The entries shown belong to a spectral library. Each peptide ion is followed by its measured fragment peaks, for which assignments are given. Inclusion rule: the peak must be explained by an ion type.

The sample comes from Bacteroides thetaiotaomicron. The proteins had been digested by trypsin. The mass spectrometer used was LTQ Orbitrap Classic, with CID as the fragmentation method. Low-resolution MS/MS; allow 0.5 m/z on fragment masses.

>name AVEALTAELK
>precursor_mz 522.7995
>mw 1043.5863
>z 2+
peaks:
mz=171.1; y=0.12; ion=b2
mz=260.3; y=0.07; ion=y2
mz=300.2; y=0.06; ion=b3
mz=371.2; y=0.15; ion=b4
mz=389.3; y=0.18; ion=y3
mz=437.8; y=0.17; ion=y8 2+
mz=460.4; y=0.26; ion=y4
mz=484.2; y=0.30; ion=b5
mz=561.4; y=0.49; ion=y5
mz=585.4; y=0.19; ion=b6
mz=674.4; y=0.30; ion=y6
mz=745.5; y=0.36; ion=y7
mz=785.5; y=0.11; ion=b8
mz=874.6; y=1.00; ion=y8
mz=898.5; y=0.13; ion=b9
Match probability: 0.99

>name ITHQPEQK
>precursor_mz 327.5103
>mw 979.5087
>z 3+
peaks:
mz=240.7; y=0.03; ion=b4 2+
mz=251.3; y=0.05; ion=y4 2+
mz=275.2; y=0.04; ion=y2
mz=306.4; y=0.05; ion=y5-H2O 2+
mz=353.9; y=0.05; ion=b6 2+
mz=383.9; y=0.12; ion=y6 2+
mz=425.7; y=0.09; ion=y7-NH3 2+ or y7-H2O 2+
mz=434.5; y=1.00; ion=y7 2+
mz=501.4; y=0.04; ion=y4
mz=502.5; y=0.01; ion=y4 isotope
mz=629.4; y=0.02; ion=y5
Match probability: 0.99

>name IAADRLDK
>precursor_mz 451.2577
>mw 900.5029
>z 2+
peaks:
mz=147.2; y=0.11; ion=y1
mz=157.2; y=0.06; ion=a2
mz=185.1; y=0.16; ion=b2
mz=262.2; y=0.04; ion=y2
mz=359.3; y=0.45; ion=y6 2+
mz=371.3; y=0.11; ion=b4
mz=394.8; y=0.48; ion=y7 2+
mz=527.4; y=0.03; ion=b5
mz=531.4; y=0.35; ion=y4
mz=532.4; y=0.05; ion=y4 isotope
mz=640.3; y=0.09; ion=b6
mz=646.6; y=0.11; ion=y5
mz=699.5; y=0.15; ion=y6-H2O
mz=717.5; y=1.00; ion=y6
mz=718.5; y=0.14; ion=y6 isotope
mz=755.5; y=0.63; ion=b7
mz=756.5; y=0.15; ion=b7 isotope
mz=770.5; y=0.05; ion=y7-H2O
mz=788.6; y=0.32; ion=y7
mz=789.6; y=0.04; ion=y7 isotope
Match probability: 0.99